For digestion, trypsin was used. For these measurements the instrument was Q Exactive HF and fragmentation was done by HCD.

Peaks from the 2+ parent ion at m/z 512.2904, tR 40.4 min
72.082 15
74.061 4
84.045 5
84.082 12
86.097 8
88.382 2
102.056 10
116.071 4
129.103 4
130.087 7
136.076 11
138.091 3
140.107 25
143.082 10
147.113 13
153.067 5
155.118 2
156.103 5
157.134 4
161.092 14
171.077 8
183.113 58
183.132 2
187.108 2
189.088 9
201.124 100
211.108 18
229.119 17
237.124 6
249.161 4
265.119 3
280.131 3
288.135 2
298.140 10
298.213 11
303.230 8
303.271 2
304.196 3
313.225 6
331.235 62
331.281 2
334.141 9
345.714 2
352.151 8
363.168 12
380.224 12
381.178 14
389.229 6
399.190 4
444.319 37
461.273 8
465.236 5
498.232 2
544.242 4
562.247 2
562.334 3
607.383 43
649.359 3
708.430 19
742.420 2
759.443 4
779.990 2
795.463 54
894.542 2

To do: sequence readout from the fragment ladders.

Neutral precursor mass: 1022.566 Da, from m/z 512.2904 at charge 2+.

Here is the y series, read from the C-terminus and starting from water plus a proton (19.018):
y1 147.113: +128.095 = K
y ion 331.235: +184.122 = maybe A + L/I; order not shown
y ion 444.319: +113.084 = L/I
y ion 607.383: +163.064 = Y
y ion 708.430: +101.047 = T
y ion 795.463: +87.033 = S
Delta (MH+ - last y): 228.11 = maybe D + L/I, or E + V, or M + P; order not shown

Combined: [228.11 Da]STYL[184.122 Da]K. These steps give only the mass of each gap. L = Leu or Ile.

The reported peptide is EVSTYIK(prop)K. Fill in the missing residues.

228.11 Da is EV, whose residues add up to 228.111.
184.122 Da is K(prop), whose residues add up to 184.121.
Its calculated mass is 1022.565 Da, and the precursor gives 1022.566.

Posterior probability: 0.90
Peak labels: [(201.124, "a2"), (331.235, "y2"), (795.463, "y6"), (607.383, "y4"), (444.319, "y3"), (708.430, "y5"), (211.108, "b2-H2O"), (229.119, "b2"), (72.082, "imm V"), (161.092, "ST-CO internal"), (147.113, "y1"), (84.082, "imm K-NH3"), (298.213, "IK(prop) internal"), (136.076, "imm Y"), (298.140, "b3-H2O"), (102.056, "a1"), (189.088, "ST internal"), (334.141, "STY-H2O internal"), (352.151, "STY internal"), (86.097, "imm L/I"), (171.077, "ST-H2O internal"), (130.087, "y1-NH3"), (237.124, "TY-CO internal"), (313.225, "y2-H2O"), (389.229, "y6-H2O++"), (465.236, "STYI internal"), (84.045, "imm E-H2O"), (74.061, "imm T"), (399.190, "b4-H2O"), (129.103, "y1-H2O"), (304.196, "y4++"), (265.119, "TY internal"), (562.247, "b5-H2O"), (345.714, "y5-H2O++"), (187.108, "VS internal")]